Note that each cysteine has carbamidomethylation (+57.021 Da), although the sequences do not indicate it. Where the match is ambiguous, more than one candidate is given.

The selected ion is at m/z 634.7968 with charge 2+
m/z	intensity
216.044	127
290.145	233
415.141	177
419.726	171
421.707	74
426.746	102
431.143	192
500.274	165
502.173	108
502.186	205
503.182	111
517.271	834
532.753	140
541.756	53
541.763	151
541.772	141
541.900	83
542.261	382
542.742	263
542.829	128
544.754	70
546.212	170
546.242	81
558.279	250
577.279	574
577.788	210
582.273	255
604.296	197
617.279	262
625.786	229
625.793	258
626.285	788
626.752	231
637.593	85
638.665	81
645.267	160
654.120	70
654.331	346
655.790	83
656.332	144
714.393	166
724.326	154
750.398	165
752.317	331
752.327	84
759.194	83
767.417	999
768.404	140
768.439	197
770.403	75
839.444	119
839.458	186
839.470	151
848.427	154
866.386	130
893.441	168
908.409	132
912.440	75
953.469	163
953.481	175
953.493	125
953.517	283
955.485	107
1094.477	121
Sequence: DAEDALHNLDR (firm)
Mods: none; Precursor mass error: -0.2 ppm; Cleavages seen: 9 of 10; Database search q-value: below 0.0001; Source protein: Serine/arginine-rich splicing factor 10 (SRSF10, O75494); Location: 63-73; Stretches of unproven order: N8-L9
Fragment assignments:
290.145 → y2
419.726 → y7 2+
431.143 → b4
502.173 → b5
517.271 → y4
532.753 → y9-H2O 2+
541.763 → y9 2+
577.279 → y10 2+
625.793 → precursor-H2O 2+
626.285 → precursor-NH3 2+
654.331 → y5
724.326 → a7
750.398 → y6-NH3
752.317 → b7
767.417 → y6
953.481 → y8
1094.477 → b10

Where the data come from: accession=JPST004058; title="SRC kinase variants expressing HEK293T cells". The sample originates from Homo sapiens. The sample: strain: HEK293T; material: cell lysate; extract: TiO2 phosphopeptide enrichment. Proteins were cut into peptides with trypsin.